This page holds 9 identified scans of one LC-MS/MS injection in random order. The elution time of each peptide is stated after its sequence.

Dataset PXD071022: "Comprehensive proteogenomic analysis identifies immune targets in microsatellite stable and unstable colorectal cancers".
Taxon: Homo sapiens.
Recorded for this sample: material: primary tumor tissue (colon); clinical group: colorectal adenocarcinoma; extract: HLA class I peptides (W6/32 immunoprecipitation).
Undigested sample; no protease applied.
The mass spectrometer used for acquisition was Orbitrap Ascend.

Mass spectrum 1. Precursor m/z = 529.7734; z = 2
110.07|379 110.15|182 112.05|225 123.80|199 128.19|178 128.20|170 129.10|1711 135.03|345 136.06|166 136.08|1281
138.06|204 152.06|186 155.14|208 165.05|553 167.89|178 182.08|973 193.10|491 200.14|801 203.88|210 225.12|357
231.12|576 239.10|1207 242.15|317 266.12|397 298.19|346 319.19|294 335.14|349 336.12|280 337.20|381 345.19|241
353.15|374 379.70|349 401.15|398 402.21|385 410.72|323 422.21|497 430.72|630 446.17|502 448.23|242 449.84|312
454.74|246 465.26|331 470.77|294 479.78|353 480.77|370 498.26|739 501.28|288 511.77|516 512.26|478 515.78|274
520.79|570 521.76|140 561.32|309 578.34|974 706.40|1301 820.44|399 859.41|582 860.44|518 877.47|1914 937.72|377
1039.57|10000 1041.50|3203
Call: AKHQLQNGY (near certain, 99%)
Identified fragments:
  182.08 y1
  239.10 y2
  353.15 y3
  859.41 y7
  200.14 b2
  337.20 b3
  465.26 b4
  578.34 b5
  706.40 b6
  820.44 b7
  410.72 b7²⁺
  877.47 b8
  335.14 y3-H2O
  336.12 y3-NH3
  319.19 b3-H2O
  448.23 b4-NH3
  561.32 b5-NH3
  345.19 b6-NH3²⁺
  402.21 b7-NH3²⁺
  860.44 b8-NH3
  430.72 b8-NH3²⁺
  110.07 imm(H)
  136.08 imm(Y)
RT (min): 18.1

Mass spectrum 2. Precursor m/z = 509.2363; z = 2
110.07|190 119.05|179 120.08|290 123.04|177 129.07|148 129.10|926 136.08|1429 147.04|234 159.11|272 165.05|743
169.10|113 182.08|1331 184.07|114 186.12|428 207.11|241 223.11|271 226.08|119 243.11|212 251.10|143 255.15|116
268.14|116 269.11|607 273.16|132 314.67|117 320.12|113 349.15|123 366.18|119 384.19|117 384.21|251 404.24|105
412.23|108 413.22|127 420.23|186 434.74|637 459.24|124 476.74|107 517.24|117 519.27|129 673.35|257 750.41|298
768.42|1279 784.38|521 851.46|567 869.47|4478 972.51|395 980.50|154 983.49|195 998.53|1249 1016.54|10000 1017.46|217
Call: GKSFNQSSY (near certain, 98%)
Identified fragments:
  182.08 y1
  269.11 y2
  186.12 b2
  273.16 b3
  420.23 b4
  251.10 y2-H2O
  169.10 b2-NH3
  255.15 b3-H2O
  517.24 b5-NH3
  366.18 b7-H2O²⁺
  120.08 imm(F)
  136.08 imm(Y)
RT (min): 30.5

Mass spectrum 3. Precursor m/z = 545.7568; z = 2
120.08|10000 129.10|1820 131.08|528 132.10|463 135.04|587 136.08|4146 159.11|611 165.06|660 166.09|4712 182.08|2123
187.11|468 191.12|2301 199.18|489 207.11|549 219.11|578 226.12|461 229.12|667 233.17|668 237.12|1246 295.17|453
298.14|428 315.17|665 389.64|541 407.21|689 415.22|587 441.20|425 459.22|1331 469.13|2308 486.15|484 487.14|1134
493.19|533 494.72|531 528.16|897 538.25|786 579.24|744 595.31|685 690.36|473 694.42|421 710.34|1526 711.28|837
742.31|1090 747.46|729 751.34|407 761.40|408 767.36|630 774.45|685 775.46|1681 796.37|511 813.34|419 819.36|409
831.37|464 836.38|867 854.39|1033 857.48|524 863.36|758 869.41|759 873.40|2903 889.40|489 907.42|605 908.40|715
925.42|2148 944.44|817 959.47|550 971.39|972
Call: MKFMTQSAF (near certain, 99%)
Identified fragments:
  166.09 y1
  237.12 y2
  831.37 y7
  959.47 y8
  407.21 b3
  538.25 b4
  767.36 b6
  854.39 b7
  925.42 b8
  836.38 b7-H2O
  907.42 b8-H2O
  908.40 b8-NH3
  120.08 imm(F)
Probable co-eluting peptide: FAYDGKDYL, charge 2, m/z 546.26; its peaks: y1 132.10, b2 219.11, y2 295.17, y5 595.31, y6 710.34, y7 873.40, y8 944.44
RT (min): 78.4

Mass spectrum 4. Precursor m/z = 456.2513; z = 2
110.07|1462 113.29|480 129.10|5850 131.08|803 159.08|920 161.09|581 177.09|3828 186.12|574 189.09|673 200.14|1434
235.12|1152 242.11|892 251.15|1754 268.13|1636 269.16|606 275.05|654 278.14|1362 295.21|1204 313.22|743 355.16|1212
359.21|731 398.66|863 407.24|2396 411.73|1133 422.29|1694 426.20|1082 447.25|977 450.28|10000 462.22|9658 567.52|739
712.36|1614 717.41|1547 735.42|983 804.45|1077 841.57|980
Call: AKIHPSTSA (near certain, 99%)
Identified fragments:
  177.09 y2
  278.14 y3
  462.22 y5
  712.36 y7
  200.14 b2
  313.22 b3
  450.28 b4
  735.42 b7
  411.73 b8²⁺
  159.08 y2-H2O
  295.21 b3-H2O
  717.41 b7-H2O
  359.21 b7-H2O²⁺
  422.29 a4
  161.09 internal ST-CO
  189.09 internal ST
  235.12 internal HP
  251.15 internal IH
  110.07 imm(H)
RT (min): 12.4

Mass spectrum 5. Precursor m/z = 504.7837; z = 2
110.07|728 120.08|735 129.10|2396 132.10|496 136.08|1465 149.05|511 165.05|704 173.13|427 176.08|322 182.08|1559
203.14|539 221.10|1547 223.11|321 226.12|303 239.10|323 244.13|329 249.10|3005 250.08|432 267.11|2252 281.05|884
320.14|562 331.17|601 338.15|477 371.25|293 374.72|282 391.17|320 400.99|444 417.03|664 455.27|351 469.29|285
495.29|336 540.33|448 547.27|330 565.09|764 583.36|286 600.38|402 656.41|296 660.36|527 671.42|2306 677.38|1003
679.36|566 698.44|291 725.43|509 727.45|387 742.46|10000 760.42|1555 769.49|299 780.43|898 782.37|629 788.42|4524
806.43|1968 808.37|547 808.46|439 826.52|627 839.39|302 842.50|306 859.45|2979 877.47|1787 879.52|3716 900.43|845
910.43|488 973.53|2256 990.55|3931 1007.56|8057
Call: EHAARLQAL (near certain, 99%)
Identified fragments:
  132.10 y1
  203.14 y2
  600.38 y5
  671.42 y6
  742.46 y7
  879.52 y8
  267.11 b2
  338.15 b3
  806.43 b7
  877.47 b8
  725.43 y7-NH3
  249.10 b2-H2O
  320.14 b3-H2O
  391.17 b4-H2O
  547.27 b5-H2O
  660.36 b6-H2O
  788.42 b7-H2O
  859.45 b8-H2O
  469.29 internal ARLQ
  110.07 imm(H)
Probable co-eluting peptide: AKKISQLGY, charge 2, m/z 504.30; its peaks: y1 182.08, y2 239.10, b6 656.41, b7 769.49, y7 808.46, b8 826.52
RT (min): 37.4

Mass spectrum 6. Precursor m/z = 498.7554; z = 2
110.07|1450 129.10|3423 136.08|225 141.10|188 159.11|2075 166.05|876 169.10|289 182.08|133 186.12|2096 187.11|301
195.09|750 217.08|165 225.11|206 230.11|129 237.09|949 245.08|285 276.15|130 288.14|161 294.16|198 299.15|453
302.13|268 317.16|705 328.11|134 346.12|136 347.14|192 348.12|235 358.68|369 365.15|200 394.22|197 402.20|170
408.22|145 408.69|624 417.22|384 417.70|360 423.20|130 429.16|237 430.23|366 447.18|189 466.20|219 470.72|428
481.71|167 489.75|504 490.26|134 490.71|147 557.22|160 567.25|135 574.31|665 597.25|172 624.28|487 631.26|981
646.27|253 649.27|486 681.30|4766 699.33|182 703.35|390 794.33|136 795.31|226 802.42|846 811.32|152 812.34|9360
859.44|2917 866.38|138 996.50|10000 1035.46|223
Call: HGVEHRVY (near certain, 99%)
Identified fragments:
  182.08 y1
  574.31 y4
  703.35 y5
  802.42 y6
  859.44 y7
  430.23 y7²⁺
  195.09 b2
  294.16 b3
  423.20 b4
  358.68 b6²⁺
  408.22 b7²⁺
  276.15 b3-H2O
  699.33 b6-NH3
  489.75 precursor-H2O²⁺
  996.50 precursor
  110.07 imm(H)
  136.08 imm(Y)
Probable co-eluting peptide: GKMGGRNDY, charge 2, m/z 499.23; its peaks: b2 186.12, b3 317.16, y5 624.28, y6 681.30, y7 812.34
RT (min): 14.9

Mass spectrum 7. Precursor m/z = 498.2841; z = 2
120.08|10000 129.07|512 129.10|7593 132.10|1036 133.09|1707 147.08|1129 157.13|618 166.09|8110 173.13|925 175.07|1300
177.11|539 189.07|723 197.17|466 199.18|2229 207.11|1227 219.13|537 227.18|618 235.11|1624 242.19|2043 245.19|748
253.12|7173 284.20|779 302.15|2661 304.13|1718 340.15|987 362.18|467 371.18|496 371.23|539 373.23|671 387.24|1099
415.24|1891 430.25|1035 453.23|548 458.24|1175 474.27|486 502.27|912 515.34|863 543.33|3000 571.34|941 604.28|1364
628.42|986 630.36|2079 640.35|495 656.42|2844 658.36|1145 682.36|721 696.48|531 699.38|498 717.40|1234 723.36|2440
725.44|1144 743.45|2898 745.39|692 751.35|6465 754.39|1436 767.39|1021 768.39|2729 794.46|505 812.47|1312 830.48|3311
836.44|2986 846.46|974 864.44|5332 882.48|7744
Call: IKMGLLSSF (near certain, 99%)
Identified fragments:
  166.09 y1
  253.12 y2
  340.15 y3
  453.23 y4
  754.39 y7
  882.48 y8
  242.19 b2
  373.23 b3
  430.25 b4
  543.33 b5
  656.42 b6
  743.45 b7
  830.48 b8
  235.11 y2-H2O
  207.11 b4-NH3²⁺
  725.44 b7-H2O
  812.47 b8-H2O
  515.34 a5
  628.42 a6
  147.08 internal SS-CO
  175.07 internal SS
  189.07 internal MG
  199.18 internal LL-CO
  227.18 internal LL
  284.20 internal GLL
  302.15 internal MGL
  371.23 internal GLLS
  415.24 internal MGLL
  120.08 imm(F)
RT (min): 103.2

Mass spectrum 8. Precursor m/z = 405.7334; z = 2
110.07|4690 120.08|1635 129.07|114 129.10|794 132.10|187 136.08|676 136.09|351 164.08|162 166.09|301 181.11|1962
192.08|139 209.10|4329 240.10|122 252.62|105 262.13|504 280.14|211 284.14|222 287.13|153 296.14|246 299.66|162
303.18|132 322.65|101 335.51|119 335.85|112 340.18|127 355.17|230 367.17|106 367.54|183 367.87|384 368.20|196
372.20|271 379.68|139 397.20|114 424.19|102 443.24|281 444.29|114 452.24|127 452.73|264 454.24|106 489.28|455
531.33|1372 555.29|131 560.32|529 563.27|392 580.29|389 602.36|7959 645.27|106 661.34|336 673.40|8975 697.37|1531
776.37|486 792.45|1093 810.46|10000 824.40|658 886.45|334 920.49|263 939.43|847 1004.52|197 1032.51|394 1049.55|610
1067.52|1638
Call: HAASGRVL (near certain, 99%)
Identified fragments:
  132.10 y1
  444.29 y4
  531.33 y5
  602.36 y6
  673.40 y7
  209.10 b2
  280.14 b3
  367.17 b4
  424.19 b5
  580.29 b6
  340.18 b7²⁺
  262.13 b3-H2O
  563.27 b6-NH3
  181.11 a2
  810.46 precursor
  372.20 internal ASGR
  110.07 imm(H)
RT (min): 17.2

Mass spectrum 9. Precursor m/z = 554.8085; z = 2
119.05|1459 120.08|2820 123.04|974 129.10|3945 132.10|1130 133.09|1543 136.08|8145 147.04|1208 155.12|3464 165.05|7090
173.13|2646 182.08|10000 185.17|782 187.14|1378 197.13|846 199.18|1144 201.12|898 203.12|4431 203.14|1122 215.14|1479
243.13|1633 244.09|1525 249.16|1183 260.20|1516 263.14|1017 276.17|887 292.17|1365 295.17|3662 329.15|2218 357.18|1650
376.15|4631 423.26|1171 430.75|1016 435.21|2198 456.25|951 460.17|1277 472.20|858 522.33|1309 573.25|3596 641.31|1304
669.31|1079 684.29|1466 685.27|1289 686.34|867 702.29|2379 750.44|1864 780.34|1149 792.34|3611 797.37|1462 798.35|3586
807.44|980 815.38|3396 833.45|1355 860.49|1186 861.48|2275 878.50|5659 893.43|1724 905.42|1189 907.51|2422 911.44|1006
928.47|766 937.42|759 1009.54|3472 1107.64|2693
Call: VMQDIVYKL (near certain, 99%)
Identified fragments:
  132.10 y1
  260.20 y2
  423.26 y3
  522.33 y4
  750.44 y6
  878.50 y7
  1009.54 y8
  860.49 y7-H2O
  861.48 y7-NH3
  430.75 y7-H2O²⁺
  203.12 a2
  357.18 internal QDI
  456.25 internal QDIV
  136.08 imm(Y)
RT (min): 84.3